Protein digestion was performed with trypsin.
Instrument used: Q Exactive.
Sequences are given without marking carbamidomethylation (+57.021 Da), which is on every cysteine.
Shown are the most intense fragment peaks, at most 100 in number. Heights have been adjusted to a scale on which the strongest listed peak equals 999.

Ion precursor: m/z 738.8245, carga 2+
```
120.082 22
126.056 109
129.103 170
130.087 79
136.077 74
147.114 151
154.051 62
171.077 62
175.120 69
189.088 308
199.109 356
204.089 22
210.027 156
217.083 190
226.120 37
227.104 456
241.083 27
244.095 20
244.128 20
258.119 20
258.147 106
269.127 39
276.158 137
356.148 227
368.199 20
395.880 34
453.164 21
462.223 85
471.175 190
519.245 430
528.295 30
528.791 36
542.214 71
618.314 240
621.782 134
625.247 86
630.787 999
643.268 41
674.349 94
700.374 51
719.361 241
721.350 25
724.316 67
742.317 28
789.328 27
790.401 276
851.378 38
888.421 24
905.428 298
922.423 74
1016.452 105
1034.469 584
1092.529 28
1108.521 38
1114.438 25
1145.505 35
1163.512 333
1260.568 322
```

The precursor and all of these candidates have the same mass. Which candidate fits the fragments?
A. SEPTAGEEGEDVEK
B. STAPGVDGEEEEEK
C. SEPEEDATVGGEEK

Candidate C: SEPEEDATVGGEEK.

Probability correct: 0.99
Labelled peaks:
- 129.103: y1-18
- 130.087: y1-17
- 147.114: y1
- 189.088: a2
- 199.109: int(EP-28)
- 217.083: b2
- 227.104: int(EP)
- 244.095: int(GGE)
- 258.147: y2-18
- 276.158: y2
- 356.148: int(EPE)
- 462.223: y4
- 471.175: int(PEED)
- 519.245: y5
- 542.214: int(PEEDA)
- 618.314: y6
- 621.782: y12-18(2+)
- 630.787: y12(2+)
- 719.361: y7
- 790.401: y8
- 905.428: y9
- 1016.452: y10-18
- 1034.469: y10
- 1145.505: y11-18
- 1163.512: y11
- 1260.568: y12